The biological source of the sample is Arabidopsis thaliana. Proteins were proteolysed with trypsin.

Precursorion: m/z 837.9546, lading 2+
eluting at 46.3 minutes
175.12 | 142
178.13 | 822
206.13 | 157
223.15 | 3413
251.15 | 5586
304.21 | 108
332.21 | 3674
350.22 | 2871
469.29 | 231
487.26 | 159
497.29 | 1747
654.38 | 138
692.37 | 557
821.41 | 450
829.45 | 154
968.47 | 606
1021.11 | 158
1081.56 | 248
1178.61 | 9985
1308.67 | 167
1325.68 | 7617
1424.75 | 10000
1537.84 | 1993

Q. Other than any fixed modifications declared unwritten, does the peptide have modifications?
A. The answer is no.

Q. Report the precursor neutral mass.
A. Computed: 1673.895 Da. Method: (m/z − 1.00728) × 2.

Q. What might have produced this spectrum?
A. HLVFPIFEFLQER
Certainty: secure, 99%

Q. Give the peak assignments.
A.
- y1, 175.12
- a2, 223.15
- b2, 251.15
- b3-H2O, 332.21
- b3, 350.22
- a4, 469.29
- b4, 497.29
- y5, 692.37
- y6, 821.41
- y8, 1081.56
- y9, 1178.61
- y10-NH3, 1308.67
- y10, 1325.68
- y11, 1424.75
- y12, 1537.84

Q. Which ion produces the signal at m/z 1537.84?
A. The m/z 1537.84 peak is y12, meaning the last 12 residues (LVFPIFEFLQER), charge 1+.

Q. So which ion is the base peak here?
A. The peak at m/z 1424.75 belongs to y11, i.e. the last 11 residues (VFPIFEFLQER), charge 1+.